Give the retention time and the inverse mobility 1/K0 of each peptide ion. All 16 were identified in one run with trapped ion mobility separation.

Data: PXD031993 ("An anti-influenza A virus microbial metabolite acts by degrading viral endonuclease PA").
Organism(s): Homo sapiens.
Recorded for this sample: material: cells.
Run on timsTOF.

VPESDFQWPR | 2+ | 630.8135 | 48.2 min | 0.927
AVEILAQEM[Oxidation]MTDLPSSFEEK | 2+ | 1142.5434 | 73.5 min | 1.270
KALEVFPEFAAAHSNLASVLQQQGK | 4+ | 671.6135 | 69.1 min | 0.950
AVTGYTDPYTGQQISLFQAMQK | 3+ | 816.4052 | 72.7 min | 1.075
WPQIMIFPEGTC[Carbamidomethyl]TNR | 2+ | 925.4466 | 78.4 min | 1.099
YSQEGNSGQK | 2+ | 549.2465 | 6.2 min | 0.865
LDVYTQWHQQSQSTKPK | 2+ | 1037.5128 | 26.5 min | 1.226
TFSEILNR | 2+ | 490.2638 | 37.4 min | 0.838
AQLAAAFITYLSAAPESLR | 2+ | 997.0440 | 87.8 min | 1.196
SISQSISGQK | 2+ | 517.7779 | 11.8 min | 0.847
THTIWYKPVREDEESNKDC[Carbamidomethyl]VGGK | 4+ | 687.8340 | 18.2 min | 0.922
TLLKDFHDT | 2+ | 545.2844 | 27.3 min | 0.885
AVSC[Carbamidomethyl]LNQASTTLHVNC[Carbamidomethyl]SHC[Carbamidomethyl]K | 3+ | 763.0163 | 23.2 min | 0.997
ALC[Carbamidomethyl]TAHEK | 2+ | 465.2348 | 6.7 min | 0.816
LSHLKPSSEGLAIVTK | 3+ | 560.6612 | 30.0 min | 0.887
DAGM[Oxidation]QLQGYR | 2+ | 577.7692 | 17.7 min | 0.870